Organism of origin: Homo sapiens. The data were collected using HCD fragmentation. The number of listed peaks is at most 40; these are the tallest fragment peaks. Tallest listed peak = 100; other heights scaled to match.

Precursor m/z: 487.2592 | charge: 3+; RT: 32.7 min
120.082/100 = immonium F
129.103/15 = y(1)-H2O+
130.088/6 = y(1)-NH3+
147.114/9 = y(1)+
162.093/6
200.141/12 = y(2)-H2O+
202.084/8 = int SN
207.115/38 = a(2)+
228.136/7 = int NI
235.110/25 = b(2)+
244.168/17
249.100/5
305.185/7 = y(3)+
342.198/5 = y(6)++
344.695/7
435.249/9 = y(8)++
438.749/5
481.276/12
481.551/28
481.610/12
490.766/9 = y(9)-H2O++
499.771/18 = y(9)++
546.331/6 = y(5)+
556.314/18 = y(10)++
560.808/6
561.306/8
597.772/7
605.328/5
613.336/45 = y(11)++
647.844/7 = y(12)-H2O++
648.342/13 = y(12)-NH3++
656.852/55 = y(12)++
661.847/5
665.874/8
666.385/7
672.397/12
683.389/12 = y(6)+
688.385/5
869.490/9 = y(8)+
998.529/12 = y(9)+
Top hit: FSNIESVHQISAK
Estimated probability: 0.99
Also possible: none
Mods: none; Calculated monoisotopic mass: 1458.7467 Da; Mass error: +6.2 ppm; Protein: Rho guanine nucleotide exchange factor 38 (ARHGEF38, Q9NXL2); Protein positions: 138-150; Stretches of unproven order: S6-V7, Q9-I10, S11-A12